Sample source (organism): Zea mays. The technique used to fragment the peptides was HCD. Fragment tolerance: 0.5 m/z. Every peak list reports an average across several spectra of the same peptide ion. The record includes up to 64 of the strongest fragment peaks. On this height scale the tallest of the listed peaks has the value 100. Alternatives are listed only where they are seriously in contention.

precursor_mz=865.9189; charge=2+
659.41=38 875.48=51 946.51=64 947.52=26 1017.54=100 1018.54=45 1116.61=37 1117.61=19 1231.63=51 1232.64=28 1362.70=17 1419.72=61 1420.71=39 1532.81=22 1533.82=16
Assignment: VVIGMDVAASEFYSDK
Probability: 99%
Mods: none
Elemental formula: C77H119N17O26S
Explained intensity: 100%
Residues whose order the peaks leave open: S10-E11, F12-K16
What each peak is:
mz,ion
659.41,y5
875.48,y7
946.51,y8
947.52,y8 iso1
1017.54,y9
1018.54,y9 iso1
1116.61,y10
1117.61,y10 iso1
1231.63,y11
1232.64,y11 iso1
1362.70,y12
1419.72,y13
1420.71,y13 iso1
1532.81,y14
1533.82,y14 iso1